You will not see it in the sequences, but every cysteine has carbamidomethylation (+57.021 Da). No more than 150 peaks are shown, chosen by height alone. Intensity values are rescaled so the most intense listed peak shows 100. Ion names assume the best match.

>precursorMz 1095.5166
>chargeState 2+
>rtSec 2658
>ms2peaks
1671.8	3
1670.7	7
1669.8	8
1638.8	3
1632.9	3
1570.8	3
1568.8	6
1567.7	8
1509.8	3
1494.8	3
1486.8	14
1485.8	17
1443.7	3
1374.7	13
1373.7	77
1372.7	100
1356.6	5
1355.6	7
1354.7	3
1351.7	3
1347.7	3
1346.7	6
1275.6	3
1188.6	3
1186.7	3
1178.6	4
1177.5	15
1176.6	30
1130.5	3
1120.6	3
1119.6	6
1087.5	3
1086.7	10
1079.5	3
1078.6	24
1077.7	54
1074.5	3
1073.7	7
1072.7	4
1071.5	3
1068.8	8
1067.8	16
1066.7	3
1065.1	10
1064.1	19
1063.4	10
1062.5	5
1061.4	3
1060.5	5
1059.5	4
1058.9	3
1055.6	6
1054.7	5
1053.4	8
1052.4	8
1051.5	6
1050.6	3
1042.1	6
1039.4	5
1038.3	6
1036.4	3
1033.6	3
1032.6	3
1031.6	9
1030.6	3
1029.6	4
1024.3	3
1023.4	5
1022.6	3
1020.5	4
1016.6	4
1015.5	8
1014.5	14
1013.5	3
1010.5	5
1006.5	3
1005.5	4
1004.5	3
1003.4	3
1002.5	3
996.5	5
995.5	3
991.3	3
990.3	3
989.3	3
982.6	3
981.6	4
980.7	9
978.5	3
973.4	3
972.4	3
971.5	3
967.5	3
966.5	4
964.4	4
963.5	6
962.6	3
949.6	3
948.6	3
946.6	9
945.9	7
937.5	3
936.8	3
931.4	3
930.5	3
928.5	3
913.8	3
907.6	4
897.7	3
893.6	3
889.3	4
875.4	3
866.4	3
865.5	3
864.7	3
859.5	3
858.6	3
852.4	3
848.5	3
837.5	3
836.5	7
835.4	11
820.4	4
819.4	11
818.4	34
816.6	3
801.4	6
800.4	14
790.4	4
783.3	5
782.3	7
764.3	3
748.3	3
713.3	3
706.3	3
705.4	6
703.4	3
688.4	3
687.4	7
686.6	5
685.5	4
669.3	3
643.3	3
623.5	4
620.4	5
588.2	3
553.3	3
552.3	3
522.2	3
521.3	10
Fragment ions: y4 = 521.3 | y5 +V = 620.4 | y6 +Q = 748.3 | y7 +S = 835.4 | y9 +GL = 1005.5 | y10 +G = 1062.5 | y11 +G = 1119.6 | y12 +G = 1176.6 | y14 +PV = 1372.7 | y15 +L = 1485.8 | y20²⁺ = 980.7 | b7 = 705.4 | b8 +L = 818.4 | b10 +PV = 1014.5 | b11 +G = 1071.5 | b15 = 1355.6 | b17 +SQ = 1570.8 | b18 +V = 1669.8 | y8-H2O = 930.5 | y14-H2O = 1354.7 | b8-H2O = 800.4 | b10-H2O = 996.5 | a8 = 790.4 | prec-H2O²⁺ = 1086.7 | y4+i = 522.2 | b7+i = 706.3 | b8-H2O+i = 801.4 | b8+i = 819.4 | y9+i = 1006.5 | b10+i = 1015.5 | y11+i = 1120.6 | y12+i = 1177.5 | b15+i = 1356.6 | y14+i = 1373.7 | y15+i = 1486.8 | b18+i = 1670.7
Suggested sequence: DDSSGGWLPVGGGGLSQVSVCR [almost certain]
Theoretical neutral mass: 2189.0171 Da | Precursor mass error: +0.7 ppm | Explained intensity: 46% | Bond coverage: 11 of 21 | Residues whose order the peaks leave open: S3-W7, P9-V10, G14-L15, S19-R22

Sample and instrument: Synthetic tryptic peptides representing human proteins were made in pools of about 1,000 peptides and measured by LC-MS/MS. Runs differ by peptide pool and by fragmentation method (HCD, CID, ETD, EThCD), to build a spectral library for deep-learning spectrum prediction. The mass spectrometer used was Orbitrap Fusion ETD, with CID as the fragmentation method. Fragment tolerance: 0.5 m/z. No biological sample was used; the peptides were synthesised.